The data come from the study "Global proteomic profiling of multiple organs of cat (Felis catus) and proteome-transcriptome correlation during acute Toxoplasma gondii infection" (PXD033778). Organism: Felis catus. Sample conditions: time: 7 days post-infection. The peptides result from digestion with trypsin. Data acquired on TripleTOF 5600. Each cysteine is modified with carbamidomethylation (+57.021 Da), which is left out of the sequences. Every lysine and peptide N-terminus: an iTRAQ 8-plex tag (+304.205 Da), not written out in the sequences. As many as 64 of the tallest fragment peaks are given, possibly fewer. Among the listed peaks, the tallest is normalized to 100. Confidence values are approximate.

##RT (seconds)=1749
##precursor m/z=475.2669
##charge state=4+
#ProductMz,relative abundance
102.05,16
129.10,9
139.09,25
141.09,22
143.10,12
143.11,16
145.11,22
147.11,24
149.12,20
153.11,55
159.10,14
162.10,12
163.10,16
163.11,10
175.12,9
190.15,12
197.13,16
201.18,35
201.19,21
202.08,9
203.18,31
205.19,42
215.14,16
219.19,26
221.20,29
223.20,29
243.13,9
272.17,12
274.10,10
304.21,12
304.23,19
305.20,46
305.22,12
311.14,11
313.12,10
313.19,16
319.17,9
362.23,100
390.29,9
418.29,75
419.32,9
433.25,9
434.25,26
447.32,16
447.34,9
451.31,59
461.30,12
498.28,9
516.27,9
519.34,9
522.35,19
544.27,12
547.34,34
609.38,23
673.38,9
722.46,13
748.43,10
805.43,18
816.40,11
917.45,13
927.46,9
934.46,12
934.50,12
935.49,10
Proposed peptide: IENSGEIEISAK
Conf.: 0.99
Modified residues: only the fixed ones; Formula: C68[13C]14H140N20[15N]2O28; Backbone bonds with an ion: 6 of 11; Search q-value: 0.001; Source protein: MICOS complex subunit (APOOL, A0ABI7VTV2); Residues: 218-229; Taxon: Felis catus; Order not fixed by the main ion series: N3-G5, E6-E8, A11-K12
Fragment assignments: {"418.29": "b1", "547.34": "b2", "609.38": "y3", "522.35": "y2", "805.43": "b5", "102.05": "imm E", "917.45": "b6-NH3", "722.46": "y4", "519.34": "a2"}